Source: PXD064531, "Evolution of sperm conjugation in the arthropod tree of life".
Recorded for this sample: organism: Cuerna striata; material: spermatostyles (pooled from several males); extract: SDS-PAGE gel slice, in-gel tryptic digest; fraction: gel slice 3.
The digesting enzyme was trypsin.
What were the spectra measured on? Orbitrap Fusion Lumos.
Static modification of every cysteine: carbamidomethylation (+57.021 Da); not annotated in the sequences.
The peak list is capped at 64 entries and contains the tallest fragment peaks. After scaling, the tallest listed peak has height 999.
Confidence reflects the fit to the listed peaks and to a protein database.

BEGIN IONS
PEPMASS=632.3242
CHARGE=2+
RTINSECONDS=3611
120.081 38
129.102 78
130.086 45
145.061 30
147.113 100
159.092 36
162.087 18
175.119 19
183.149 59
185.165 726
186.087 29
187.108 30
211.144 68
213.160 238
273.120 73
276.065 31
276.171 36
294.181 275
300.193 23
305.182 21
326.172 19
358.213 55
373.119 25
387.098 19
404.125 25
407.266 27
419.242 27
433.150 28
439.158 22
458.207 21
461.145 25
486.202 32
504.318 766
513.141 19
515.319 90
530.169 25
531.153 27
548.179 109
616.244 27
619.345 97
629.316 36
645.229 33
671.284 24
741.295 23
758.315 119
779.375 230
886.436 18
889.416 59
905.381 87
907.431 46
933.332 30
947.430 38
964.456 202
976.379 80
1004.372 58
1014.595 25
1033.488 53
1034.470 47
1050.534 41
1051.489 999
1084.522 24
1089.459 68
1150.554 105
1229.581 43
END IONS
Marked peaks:
y1 +K	147.113
y2 +F	294.181
y3 +I	407.266
y4 +P	504.318
y5 +D	619.345
y6 +C	779.375
y7 +Q	907.431
y8 +G	964.456
y9 +S	1051.489
y10 +V	1150.554
b2 +IV	213.160
b3 +S	300.193
y1-18	129.102
y1-17	130.086
y2-18	276.171
y7-18	889.416
y8-17	947.430
y9-17	1034.470
a2	185.165
internal-SG	145.061
internal-PI-28	183.149
internal-GQ	186.087
internal-VS	187.108
internal-PI	211.144
internal-SGQ	273.120
internal-CD	276.065
internal-DPI	326.172
internal-PIF	358.213
internal-CDP	373.119
internal-QCD	404.125
internal-SGQC	433.150
internal-GQCD	461.145
internal-CDPI	486.202
immonium F	120.081
Top candidate: IVSGQCDPIFK, probability 99%
Calculated monoisotopic mass: 1262.6329 Da
Mass error: +0.7 ppm
Backbone bonds with an ion: 10 of 10
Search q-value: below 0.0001
Observed mass: 1262.634 Da